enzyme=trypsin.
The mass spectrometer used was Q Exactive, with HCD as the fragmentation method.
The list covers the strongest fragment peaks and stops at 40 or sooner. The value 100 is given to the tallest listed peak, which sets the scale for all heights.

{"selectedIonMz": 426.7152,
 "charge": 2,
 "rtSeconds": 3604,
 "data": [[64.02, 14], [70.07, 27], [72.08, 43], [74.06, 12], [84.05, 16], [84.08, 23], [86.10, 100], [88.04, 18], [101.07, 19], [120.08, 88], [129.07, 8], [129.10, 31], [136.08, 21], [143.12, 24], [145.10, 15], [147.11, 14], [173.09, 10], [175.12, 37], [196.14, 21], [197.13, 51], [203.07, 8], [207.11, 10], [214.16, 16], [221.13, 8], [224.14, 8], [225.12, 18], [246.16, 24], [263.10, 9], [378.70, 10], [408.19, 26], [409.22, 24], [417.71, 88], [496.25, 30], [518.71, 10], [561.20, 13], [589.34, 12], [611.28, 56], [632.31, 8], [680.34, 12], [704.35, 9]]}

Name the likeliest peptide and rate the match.
QLDSYAR (high)

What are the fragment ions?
{"y1": 175.12, "y2": 246.16, "y3": 409.22, "y4": 496.25, "y5": 611.28, "b2-H2O": 224.14, "b2-NH3": 225.12, "a1": 101.07, "a2": 214.16, "parent-H2O++": 417.71, "DS internal": 203.07, "Q-NH3 immonium": 84.05, "L/I immonium": 86.10, "D immonium": 88.04, "Y immonium": 136.08}

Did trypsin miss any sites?
None were missed.